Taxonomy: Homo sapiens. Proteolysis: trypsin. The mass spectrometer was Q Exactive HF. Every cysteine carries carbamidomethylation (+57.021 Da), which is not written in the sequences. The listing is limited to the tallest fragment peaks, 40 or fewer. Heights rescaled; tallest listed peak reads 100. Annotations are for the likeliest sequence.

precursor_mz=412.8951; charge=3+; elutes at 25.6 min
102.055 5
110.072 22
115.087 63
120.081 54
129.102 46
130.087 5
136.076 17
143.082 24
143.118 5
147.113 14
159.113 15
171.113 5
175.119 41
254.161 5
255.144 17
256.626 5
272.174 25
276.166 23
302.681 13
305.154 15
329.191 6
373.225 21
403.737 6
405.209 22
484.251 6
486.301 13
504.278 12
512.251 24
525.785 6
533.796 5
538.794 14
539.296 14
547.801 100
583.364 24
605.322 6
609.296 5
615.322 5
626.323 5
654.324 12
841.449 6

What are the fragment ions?
- imm E, 102.055
- a2, 115.087
- b2, 143.082
- y1, 175.119
- y2-H2O, 254.161
- y2-NH3, 255.144
- y2, 272.174
- y3, 373.225
- y4, 486.301
- internal PREE, 512.251
- y9-H2O++, 538.794
- y9-NH3++, 539.296
- y9++, 547.801
- y5, 583.364
- b6, 654.324
- y7, 841.449

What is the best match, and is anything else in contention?
AAPREEPLTPR 99%

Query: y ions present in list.
y1, y2, y3, y4, y5, y7 and y9.

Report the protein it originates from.
Phosphatidylinositol 3,4,5-trisphosphate 5-phosphatase 2 (INPPL1, O15357), residues 950 to 960.